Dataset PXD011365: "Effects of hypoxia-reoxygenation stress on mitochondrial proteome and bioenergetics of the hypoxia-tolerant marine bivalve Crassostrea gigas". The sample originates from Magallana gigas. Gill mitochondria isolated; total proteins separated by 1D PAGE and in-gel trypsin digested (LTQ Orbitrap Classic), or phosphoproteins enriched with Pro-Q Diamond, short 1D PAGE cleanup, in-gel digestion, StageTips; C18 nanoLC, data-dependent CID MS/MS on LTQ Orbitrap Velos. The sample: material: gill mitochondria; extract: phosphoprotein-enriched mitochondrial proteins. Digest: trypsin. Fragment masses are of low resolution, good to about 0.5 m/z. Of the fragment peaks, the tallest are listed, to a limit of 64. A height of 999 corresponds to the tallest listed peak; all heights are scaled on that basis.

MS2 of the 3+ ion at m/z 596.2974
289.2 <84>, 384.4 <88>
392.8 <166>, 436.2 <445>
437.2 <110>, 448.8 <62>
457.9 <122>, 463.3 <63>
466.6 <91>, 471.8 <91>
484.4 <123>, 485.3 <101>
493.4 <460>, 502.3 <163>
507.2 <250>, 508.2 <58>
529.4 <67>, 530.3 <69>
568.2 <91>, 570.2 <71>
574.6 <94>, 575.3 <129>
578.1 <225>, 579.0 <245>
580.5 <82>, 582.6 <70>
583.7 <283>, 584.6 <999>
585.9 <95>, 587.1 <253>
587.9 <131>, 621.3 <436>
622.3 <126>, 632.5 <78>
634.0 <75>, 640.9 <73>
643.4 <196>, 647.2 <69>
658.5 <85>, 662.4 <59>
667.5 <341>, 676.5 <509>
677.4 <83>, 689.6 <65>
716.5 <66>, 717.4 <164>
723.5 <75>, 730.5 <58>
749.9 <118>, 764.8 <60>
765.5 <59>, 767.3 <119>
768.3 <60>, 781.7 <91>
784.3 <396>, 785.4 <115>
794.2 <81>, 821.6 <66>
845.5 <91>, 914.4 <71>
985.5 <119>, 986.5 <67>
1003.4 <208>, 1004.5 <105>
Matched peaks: 289.2 -> y2 +NR | 436.2 -> y3 +F | 507.2 -> y4 +A | 621.3 -> y5 +N | 784.3 -> y6 +Y | 392.8 -> y6++ | 471.8 -> y8++ +SA | 529.4 -> y9++ +D | 585.9 -> y10++ +L | 643.4 -> y11++ +D | 502.3 -> b4 | 730.5 -> b6 +DL | 845.5 -> b7 +D | 1003.4 -> b9 +SA | 583.7 -> b10++ +Y | 640.9 -> b11++ +N | 676.5 -> b12++ +A | 749.9 -> b13++ +F | 767.3 -> y6-NH3 | 484.4 -> b4-H2O | 914.4 -> b8-H2O | 457.9 -> b8-H2O++ | 985.5 -> b9-H2O | 493.4 -> b9-H2O++ | 667.5 -> b12-H2O++ | 437.2 -> y3 iso1 | 508.2 -> y4 iso1 | 622.3 -> y5 iso1 | 768.3 -> y6-NH3 iso1 | 785.4 -> y6 iso1 | 1004.5 -> b9 iso1
Rank 1: QILFDLDSAYNAFNR [0.99]
Elemental formula: C81H119N21O25 | Theoretical neutral mass: 1785.8686 Da | Matched intensity: 58% | Backbone bonds with an ion: 9 of 14